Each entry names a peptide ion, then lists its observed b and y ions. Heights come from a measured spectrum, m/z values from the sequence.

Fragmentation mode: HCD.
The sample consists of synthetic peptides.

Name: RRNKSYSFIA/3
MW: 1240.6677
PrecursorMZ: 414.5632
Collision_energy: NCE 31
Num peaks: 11
157.108 1 b2^2
203.139 4 y2
403.225 4 b6^2
427.252 2 b3
437.239 1 y4
446.741 26 b7^2
520.275 100 b8^2
576.817 8 b9^2
642.379 1 b5
892.475 3 b7
1039.543 2 b8

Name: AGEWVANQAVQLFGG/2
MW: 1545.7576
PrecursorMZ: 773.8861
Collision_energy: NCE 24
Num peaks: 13
129.066 11 b2
280.129 80 y3
393.213 20 y4
444.188 24 b4
521.272 33 y5
543.256 42 b5
614.293 39 b6
620.340 14 y6
856.395 18 b8
927.432 30 b9
1026.500 52 b10
1154.559 100 b11
1267.643 77 b12

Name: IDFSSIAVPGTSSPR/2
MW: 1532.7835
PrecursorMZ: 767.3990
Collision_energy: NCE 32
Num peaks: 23
175.119 1 y1
229.118 9 b2
272.172 3 y2
351.182 1 y7^2
376.187 4 b3
400.717 1 y8^2
446.236 1 y4
463.219 2 b4
547.283 1 y5
550.251 3 b5
604.305 3 y6
653.344 1 y13^2
663.335 1 b6
701.358 100 y7
734.372 2 b7
800.426 21 y8
833.440 1 b8
871.463 42 y9
984.547 11 y10
1071.579 10 y11
1158.611 7 y12
1305.680 1 y13
1420.707 1 y14

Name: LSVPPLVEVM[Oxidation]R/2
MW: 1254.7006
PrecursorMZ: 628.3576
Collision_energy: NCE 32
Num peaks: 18
175.119 1 y1
201.123 4 b2
300.192 1 b3
322.154 1 y2
381.713 1 y6^2
397.245 1 b4
421.223 2 y3
430.239 15 y7^2
478.765 100 y8^2
528.299 1 y9^2
550.265 3 y4
607.381 1 b6
649.334 5 y5
762.418 4 y6
859.471 14 y7
956.523 17 y8
1055.592 1 y9
1142.624 1 y10

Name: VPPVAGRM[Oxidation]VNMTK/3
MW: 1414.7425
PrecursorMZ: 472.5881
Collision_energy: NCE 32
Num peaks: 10
147.113 19 y1
197.128 25 b2
248.160 14 y2
379.201 3 y3
493.244 2 y4
512.257 9 y9^2
561.792 11 y10^2
610.318 100 y11^2
658.844 8 y12^2
1023.507 7 y9

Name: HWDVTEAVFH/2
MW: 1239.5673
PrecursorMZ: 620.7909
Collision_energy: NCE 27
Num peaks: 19
156.077 100 y1
303.145 41 y2
324.146 38 b2
402.214 5 y3
420.188 3 b7^2
439.172 7 b3
473.251 6 y4
538.241 9 b4
552.261 2 y9^2
602.293 3 y5
639.289 4 b5
703.341 11 y6
768.331 7 b6
802.409 10 y7
839.368 23 b7
917.436 42 y8
938.437 38 b8
1085.505 34 b9
1103.516 28 y9

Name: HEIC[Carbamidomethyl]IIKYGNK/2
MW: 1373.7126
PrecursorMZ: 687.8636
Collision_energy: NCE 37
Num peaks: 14
147.113 26 y1
261.156 10 y2
267.109 100 b2
318.177 15 y3
380.193 20 b3
481.241 34 y4
540.224 23 b4
609.336 22 y5
653.308 26 b5
722.420 8 y6
766.392 15 b6
835.504 3 y7
995.534 10 y8
1108.618 17 y9

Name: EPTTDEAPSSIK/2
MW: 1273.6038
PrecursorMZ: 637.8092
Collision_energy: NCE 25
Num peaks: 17
147.113 15 y1
227.103 2 b2
260.197 8 y2
328.150 2 b3
347.229 7 y3
434.261 5 y4
474.238 6 y9^2
524.761 19 y10^2
531.314 100 y5
573.288 16 y11^2
602.351 56 y6
731.393 51 y7
744.305 2 b7
846.420 70 y8
947.468 25 y9
1048.516 22 y10
1128.505 1 b11

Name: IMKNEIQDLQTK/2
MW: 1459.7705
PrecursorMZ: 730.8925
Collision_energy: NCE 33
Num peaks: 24
147.113 23 y1
245.132 19 b2
248.160 56 y2
373.227 5 b3
376.219 24 y3
486.745 3 b8^2
487.270 24 b4
489.303 47 y4
604.330 33 y5
608.830 100 y10^2
616.312 20 b5
657.840 4 b11^2
674.350 35 y11^2
729.396 13 b6
732.389 45 y6
845.473 46 y7
857.455 5 b7
972.482 11 b8
974.515 37 y8
1085.566 6 b9
1088.558 91 y9
1213.625 4 b10
1216.653 37 y10
1347.694 5 y11

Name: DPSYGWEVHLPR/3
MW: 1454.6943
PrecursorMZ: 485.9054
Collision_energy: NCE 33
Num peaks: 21
175.119 18 y1
213.087 34 b2
261.661 39 y4^2
272.172 73 y2
300.119 24 b3
311.195 21 y5^2
375.716 16 y6^2
385.256 60 y3
468.756 29 y7^2
497.267 98 y8^2
520.204 2 b5
522.315 100 y4
578.799 37 y9^2
621.383 66 y5
670.841 1 y11^2
750.426 70 y6
835.326 1 b7
936.505 16 y7
993.526 45 y8
1156.590 1 y9
1243.622 1 y10

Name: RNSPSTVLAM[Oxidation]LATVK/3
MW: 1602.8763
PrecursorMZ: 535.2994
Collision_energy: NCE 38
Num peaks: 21
147.113 56 y1
246.181 15 y2
271.151 5 b2
347.229 29 y3
358.183 28 b3
371.696 5 b7^2
375.215 4 y7^2
418.266 27 y4
428.238 7 b8^2
463.756 5 b9^2
531.350 28 y5
537.274 2 b10^2
542.268 19 b5
643.316 100 b6
678.385 28 y6
742.384 79 b7
749.423 44 y7
855.468 13 b8
862.507 26 y8
926.505 8 b9
1073.541 4 b10

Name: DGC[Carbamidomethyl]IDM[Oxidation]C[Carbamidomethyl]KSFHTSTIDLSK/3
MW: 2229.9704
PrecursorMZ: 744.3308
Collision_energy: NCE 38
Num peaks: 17
147.113 49 y1
173.056 19 b2
234.145 73 y2
333.086 100 b3
347.229 44 y3
446.170 4 b4
462.256 30 y4
501.267 4 y9^2
561.197 4 b5
575.340 4 y5
676.388 6 y6
682.364 4 y12^2
763.420 20 y7
864.467 31 y8
1001.526 12 y9
1148.595 6 y10
1235.627 7 y11

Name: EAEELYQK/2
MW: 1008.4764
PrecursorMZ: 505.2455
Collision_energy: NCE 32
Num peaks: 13
147.113 47 y1
201.087 22 b2
275.171 49 y2
330.130 6 b3
405.206 9 y6^2
438.235 100 y3
459.172 2 b4
551.319 74 y4
572.256 1 b5
680.361 62 y5
735.320 1 b6
809.404 48 y6
880.441 12 y7

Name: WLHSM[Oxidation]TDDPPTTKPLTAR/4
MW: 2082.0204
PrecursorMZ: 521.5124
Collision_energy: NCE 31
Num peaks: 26
175.119 4 y1
246.156 1 y2
279.174 8 y5^2
328.866 3 y9^3
336.152 1 b5^2
343.221 3 y6^2
347.204 3 y3
361.217 19 y10^3
386.676 1 b6^2
437.230 8 b3
444.189 2 b7^2
444.269 7 y8^2
460.288 3 y4
492.795 42 y9^2
501.703 3 b8^2
541.322 100 y10^2
557.341 42 y5
598.835 2 y11^2
656.349 1 y12^2
671.297 3 b5
685.436 4 y6
772.345 1 b6
786.483 7 y7
887.531 5 y8
984.584 6 y9
1002.399 8 b8